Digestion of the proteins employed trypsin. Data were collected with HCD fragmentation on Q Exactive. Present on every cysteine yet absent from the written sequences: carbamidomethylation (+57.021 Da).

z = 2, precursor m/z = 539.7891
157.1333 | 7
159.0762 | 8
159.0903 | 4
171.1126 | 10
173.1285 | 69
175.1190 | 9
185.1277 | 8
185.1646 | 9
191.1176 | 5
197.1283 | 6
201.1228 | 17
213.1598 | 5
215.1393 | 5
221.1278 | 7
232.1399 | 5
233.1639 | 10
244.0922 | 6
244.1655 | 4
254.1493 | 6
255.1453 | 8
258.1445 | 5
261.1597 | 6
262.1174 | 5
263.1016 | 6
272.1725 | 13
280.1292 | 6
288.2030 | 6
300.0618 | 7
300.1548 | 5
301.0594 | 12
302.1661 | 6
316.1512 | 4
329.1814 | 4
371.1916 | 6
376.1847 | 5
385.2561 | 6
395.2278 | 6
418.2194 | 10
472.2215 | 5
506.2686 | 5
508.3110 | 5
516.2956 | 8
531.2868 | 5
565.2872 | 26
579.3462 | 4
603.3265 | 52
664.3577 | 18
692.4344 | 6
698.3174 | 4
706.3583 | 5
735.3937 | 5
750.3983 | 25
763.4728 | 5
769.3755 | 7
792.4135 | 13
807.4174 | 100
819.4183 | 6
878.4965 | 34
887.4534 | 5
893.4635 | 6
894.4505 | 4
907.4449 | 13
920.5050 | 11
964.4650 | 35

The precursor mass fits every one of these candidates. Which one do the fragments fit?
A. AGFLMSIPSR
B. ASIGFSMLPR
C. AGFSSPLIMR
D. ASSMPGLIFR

Candidate B. Matched b and y ions per candidate: 1 for A, 11 for B, 1 for C and 3 for D.

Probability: 99%
Assigned peaks: 159.0762 b2, 175.1190 y1, 244.1655 a3, 254.1493 b3-H2O, 255.1453 y2-NH3, 258.1445 int. SIG, 272.1725 y2, 302.1661 y5 2+, 329.1814 b4, 385.2561 y3, 516.2956 y4, 603.3265 y5, 750.3983 y6, 807.4174 b8, 920.5050 y8
Probably co-isolated: TVDALALTFK (2+), giving 201.1228 b2, 316.1512 b3, 395.2278 y3, 508.3110 y4, 579.3462 y5, 692.4344 y6, 763.4728 y7, 878.4965 y8